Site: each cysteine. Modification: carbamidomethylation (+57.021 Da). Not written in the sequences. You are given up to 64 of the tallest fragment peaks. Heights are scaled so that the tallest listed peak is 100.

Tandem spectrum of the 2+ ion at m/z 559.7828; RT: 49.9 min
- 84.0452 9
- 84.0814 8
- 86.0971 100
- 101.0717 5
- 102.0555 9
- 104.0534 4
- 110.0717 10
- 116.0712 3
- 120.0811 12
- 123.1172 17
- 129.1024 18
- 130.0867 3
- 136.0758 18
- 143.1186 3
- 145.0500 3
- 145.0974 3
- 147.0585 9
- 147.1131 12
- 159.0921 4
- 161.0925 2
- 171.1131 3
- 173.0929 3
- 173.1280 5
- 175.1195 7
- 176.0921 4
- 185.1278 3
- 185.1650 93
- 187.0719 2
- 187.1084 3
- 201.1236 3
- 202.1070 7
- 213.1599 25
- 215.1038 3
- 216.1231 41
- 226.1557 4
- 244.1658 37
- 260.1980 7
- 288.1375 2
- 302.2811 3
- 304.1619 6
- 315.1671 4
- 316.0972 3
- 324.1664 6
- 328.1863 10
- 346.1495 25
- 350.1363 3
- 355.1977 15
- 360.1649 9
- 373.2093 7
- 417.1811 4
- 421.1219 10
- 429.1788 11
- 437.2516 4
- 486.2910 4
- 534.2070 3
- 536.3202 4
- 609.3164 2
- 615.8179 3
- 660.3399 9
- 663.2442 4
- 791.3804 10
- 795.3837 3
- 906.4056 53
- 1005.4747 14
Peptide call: IVDEETGEVK, probable, 90%
Modified residues: none | Calculated monoisotopic mass: 1117.5503 Da | Mass error: +0.7 ppm | Share of listed intensity explained: 51% | Protein: acetylglutamate kinase (ARGB, D8LH55) | Measured neutral mass: 1117.551 Da | Stretches of unproven order: E4-V9
Fragment ions:
- 84.0452 9 [immonium E-H2O]
- 84.0814 8 [immonium K-NH3]
- 86.0971 100 [immonium L/I]
- 101.0717 5 [unknown]
- 102.0555 9 [immonium E]
- 104.0534 4 [unknown]
- 110.0717 10 [unknown]
- 116.0712 3 [unknown]
- 120.0811 12 [unknown]
- 123.1172 17 [unknown]
- 129.1024 18 [y1-H2O]
- 130.0867 3 [y1-NH3]
- 136.0758 18 [unknown]
- 143.1186 3 [unknown]
- 145.0500 3 [unknown]
- 145.0974 3 [unknown]
- 147.0585 9 [unknown]
- 147.1131 12 [y1]
- 159.0921 4 [unknown]
- 161.0925 2 [unknown]
- 171.1131 3 [unknown]
- 173.0929 3 [unknown]
- 173.1280 5 [unknown]
- 175.1195 7 [unknown]
- 176.0921 4 [unknown]
- 185.1278 3 [unknown]
- 185.1650 93 [a2]
- 187.0719 2 [int(GE)]
- 187.1084 3 [int(VD-CO)]
- 201.1236 3 [unknown]
- 202.1070 7 [unknown]
- 213.1599 25 [b2]
- 215.1038 3 [int(VD)]
- 216.1231 41 [unknown]
- 226.1557 4 [unknown]
- 244.1658 37 [unknown]
- 260.1980 7 [unknown]
- 288.1375 2 [unknown]
- 302.2811 3 [unknown]
- 304.1619 6 [unknown]
- 315.1671 4 [unknown]
- 316.0972 3 [unknown]
- 324.1664 6 [unknown]
- 328.1863 10 [b3]
- 346.1495 25 [unknown]
- 350.1363 3 [unknown]
- 355.1977 15 [unknown]
- 360.1649 9 [unknown]
- 373.2093 7 [unknown]
- 417.1811 4 [unknown]
- 421.1219 10 [unknown]
- 429.1788 11 [unknown]
- 437.2516 4 [unknown]
- 486.2910 4 [unknown]
- 534.2070 3 [unknown]
- 536.3202 4 [unknown]
- 609.3164 2 [unknown]
- 615.8179 3 [unknown]
- 660.3399 9 [unknown]
- 663.2442 4 [unknown]
- 791.3804 10 [y7]
- 795.3837 3 [unknown]
- 906.4056 53 [y8]
- 1005.4747 14 [y9]

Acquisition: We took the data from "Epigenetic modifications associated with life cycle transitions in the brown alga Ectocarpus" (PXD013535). The biological material was derived from Ectocarpus siliculosus. The sample: strain: Ec32; material: histones from isolated nuclei; extract: acid-extracted histones, SDS-PAGE gel band, protease digest. Proteolysis: trypsin. Fragmentation: HCD; instrument: Q Exactive HF-X.